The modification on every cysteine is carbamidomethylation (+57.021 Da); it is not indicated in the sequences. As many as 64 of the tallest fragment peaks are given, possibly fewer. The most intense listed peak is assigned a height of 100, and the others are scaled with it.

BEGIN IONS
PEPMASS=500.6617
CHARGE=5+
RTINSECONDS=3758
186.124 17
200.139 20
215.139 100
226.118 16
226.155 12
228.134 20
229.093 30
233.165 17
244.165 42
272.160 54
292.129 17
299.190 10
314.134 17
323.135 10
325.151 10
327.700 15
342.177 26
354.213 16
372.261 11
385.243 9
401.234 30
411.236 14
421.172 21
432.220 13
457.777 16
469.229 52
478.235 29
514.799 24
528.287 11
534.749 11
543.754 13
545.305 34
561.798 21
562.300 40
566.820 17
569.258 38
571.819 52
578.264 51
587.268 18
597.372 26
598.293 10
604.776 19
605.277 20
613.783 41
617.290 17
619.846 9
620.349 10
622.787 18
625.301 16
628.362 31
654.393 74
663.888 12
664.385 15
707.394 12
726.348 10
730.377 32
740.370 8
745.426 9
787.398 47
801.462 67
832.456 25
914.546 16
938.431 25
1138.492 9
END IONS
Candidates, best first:
- QTQQRPTDMSALNNLFGPQKPK	99%
Modified residues: none; Chemical formula: C107H175N33O34S; Calculated monoisotopic mass: 2498.2700 Da; Precursor error: +0.8 ppm; Explained intensity: 61%; Protein match: SCY1-like protein 2 (SCYL2, Q6P3W7); Position in protein: 829-850; Protein's organism: Homo sapiens; Neutral mass: 2498.272 Da; Stretches of unproven order: Q1-D8, P18-Q19, P21-K22
Ions assigned: 200.139 LN-CO internal, 226.118 PQ internal, 226.155 y2-H2O, 228.134 LN internal, 229.093 NN internal, 244.165 y2, 272.160 SAL internal, 299.190 y5^2, 314.134 PTD internal, 327.700 y6^2, 342.177 LNN internal, 354.213 PQK internal, 372.261 y3, 401.234 y7^2, 411.236 GPQK internal, 457.777 y8^2, 469.229 b8-H2O^2, 478.235 b8^2, 514.799 y9^2, 534.749 b9-H2O^2, 543.754 b9^2, 571.819 y10^2, 578.264 b10-H2O^2, 587.268 b10^2, 597.372 y5, 613.783 b11-H2O^2, 619.846 y11-NH3^2, 620.349 y11-NH3^2 13C, 622.787 b11^2, 625.301 b5-NH3, 628.362 y11^2, 654.393 y6, 707.394 y13^2, 801.462 y7, 914.546 y8, 938.431 b8-NH3

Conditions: The sample under study is from Homo sapiens. Experimental condition: strain: A549; material: cells; treatment: TNF-alpha; extract: FLAG-TNF receptor complex pull-down, in-gel digestion; method: SILAC labelling; fraction: 3. The peptides come from proteins digested with trypsin. Fragmentation was done with HCD.